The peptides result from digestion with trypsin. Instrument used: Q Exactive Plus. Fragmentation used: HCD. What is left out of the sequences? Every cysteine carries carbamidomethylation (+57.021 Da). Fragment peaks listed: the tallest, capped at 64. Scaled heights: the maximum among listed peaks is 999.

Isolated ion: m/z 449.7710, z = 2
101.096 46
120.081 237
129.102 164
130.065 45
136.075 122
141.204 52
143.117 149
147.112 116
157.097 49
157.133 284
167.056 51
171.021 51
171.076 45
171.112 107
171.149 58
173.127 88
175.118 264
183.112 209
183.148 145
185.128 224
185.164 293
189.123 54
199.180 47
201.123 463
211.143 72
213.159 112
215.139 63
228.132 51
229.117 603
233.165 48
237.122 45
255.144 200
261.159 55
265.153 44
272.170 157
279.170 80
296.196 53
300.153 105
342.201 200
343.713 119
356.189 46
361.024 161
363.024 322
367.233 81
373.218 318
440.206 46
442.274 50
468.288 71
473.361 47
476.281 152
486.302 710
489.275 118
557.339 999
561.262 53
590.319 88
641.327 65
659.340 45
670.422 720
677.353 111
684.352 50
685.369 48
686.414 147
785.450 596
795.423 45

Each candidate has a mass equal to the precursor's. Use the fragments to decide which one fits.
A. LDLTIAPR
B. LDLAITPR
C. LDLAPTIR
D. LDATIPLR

B, peptide LDLAITPR.

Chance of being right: 99%
Annotation: 557.34 [y5], 670.42 [y6], 486.30 [y4], 229.12 [b2], 785.45 [y7], 201.12 [a2], 373.22 [y3], 157.13 [internal-LA-28], 175.12 [y1], 185.13 [internal-LA], 342.20 [b3], 255.14 [y2-17], 272.17 [y2], 300.15 [internal-DLA], 279.17 [y5^2+], 468.29 [y4-18], 215.14 [internal-IT], 356.19 [y3-17]